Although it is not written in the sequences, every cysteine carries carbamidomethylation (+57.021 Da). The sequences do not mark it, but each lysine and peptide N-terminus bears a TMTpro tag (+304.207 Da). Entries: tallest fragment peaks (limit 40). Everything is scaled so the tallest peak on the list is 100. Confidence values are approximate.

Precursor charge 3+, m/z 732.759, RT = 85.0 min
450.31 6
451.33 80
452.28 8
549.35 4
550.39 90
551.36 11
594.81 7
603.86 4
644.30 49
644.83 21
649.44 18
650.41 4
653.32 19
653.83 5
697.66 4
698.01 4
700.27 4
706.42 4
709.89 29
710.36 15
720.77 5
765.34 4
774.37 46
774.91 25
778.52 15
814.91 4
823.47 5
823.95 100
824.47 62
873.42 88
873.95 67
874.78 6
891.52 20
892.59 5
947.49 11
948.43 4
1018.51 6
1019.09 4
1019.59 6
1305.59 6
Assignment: EEDGIVTGTVIEVVK
Assignment confidence: fairly high
Mods: only the fixed ones | Theoretical neutral mass: 2195.2546 Da | Intensity explained: 71% | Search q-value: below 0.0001 | Neutral mass: 2195.255 Da | Residues whose order the peaks leave open: E1-V6, T7-T9
Fragment annotation: y1 (451.33), y2 (550.39), y3 (649.44), y4 (778.52), y5 (891.52), b6 (947.49), b9++ (603.86), b10 (1305.59), b10++ (653.32), b11++ (709.89), b12++ (774.37), b13++ (823.95), b14++ (873.42), b9-H2O++ (594.81), b10-H2O++ (644.30), b12-H2O++ (765.34), b13-H2O++ (814.91), y1 13C (452.28), y2 13C (551.36), y5 13C (892.59), b6 13C (948.43)

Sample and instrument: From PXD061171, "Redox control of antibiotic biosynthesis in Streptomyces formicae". The sample material stems from Streptomyces formicae. Sample conditions: material: whole-cell biomass; medium: SFM agar; time: 5 days growth. The protease used was trypsin. Fragmentation: CID; instrument: Orbitrap Eclipse. Fragment tolerance: 0.5 m/z.